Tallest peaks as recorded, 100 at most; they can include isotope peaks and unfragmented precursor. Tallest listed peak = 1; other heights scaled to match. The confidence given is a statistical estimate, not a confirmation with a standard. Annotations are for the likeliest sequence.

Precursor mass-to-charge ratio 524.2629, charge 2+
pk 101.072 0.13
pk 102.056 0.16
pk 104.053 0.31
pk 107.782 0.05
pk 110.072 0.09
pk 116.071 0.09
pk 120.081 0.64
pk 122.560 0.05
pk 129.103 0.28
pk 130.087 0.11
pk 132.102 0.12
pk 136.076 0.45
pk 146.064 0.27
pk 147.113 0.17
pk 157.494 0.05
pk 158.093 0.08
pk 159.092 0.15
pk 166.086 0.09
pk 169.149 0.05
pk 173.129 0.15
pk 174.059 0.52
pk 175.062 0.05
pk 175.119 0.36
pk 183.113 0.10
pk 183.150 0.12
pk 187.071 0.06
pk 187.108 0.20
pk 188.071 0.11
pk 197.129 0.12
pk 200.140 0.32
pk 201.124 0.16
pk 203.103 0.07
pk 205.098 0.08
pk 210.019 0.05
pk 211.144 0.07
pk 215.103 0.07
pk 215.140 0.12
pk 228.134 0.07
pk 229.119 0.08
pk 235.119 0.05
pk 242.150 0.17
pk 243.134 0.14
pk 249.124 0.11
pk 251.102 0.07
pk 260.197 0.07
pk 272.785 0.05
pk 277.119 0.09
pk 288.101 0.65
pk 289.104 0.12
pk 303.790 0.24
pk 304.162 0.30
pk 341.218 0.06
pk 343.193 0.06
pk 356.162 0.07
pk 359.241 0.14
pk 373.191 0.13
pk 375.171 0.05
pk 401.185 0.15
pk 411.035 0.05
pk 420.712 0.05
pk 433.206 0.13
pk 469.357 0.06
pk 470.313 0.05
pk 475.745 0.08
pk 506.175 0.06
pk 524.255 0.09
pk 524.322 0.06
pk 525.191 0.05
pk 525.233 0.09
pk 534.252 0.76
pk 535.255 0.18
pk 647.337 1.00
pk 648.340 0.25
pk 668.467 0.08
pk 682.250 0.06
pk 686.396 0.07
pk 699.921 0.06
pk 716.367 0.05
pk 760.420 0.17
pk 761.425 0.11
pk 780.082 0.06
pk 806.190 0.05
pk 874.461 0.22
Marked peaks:
mz,ion
647.337,y(5)
534.252,y(4)
288.101,b(2)
174.059,b(1)
175.119,y(1)
200.140,internal NI-CO
104.053,imm(M)
304.162,y(2)
146.064,a(1)
648.340,y(5) 13C
874.461,y(7)
535.255,y(4) 13C
760.420,y(6)
102.056,imm(E)
401.185,b(3)
373.191,a(3)
433.206,y(3)
215.140,internal LT
197.129,internal LT-H2O
289.104,b(2) 13C
761.425,y(6) 13C
158.093,y(1)-NH3
228.134,internal NI
341.218,internal NIL
175.062,b(1) 13C
Best candidate: [+42.0106]-MNILTEER, 0.99
Modifications: acetylation on the N-terminus
Molecular formula: C43H74N12O16S
Theoretical neutral mass: 1046.5066 Da
Cleavages seen: 7 of 7
Observed mass: 1046.511 Da
Residues whose order the peaks leave open: none

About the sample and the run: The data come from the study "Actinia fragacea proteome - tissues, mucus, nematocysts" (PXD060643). Organism of origin: Actinia fragacea. Digestion of the proteins employed trypsin. For these measurements the instrument was Q Exactive HF and fragmentation was done by HCD.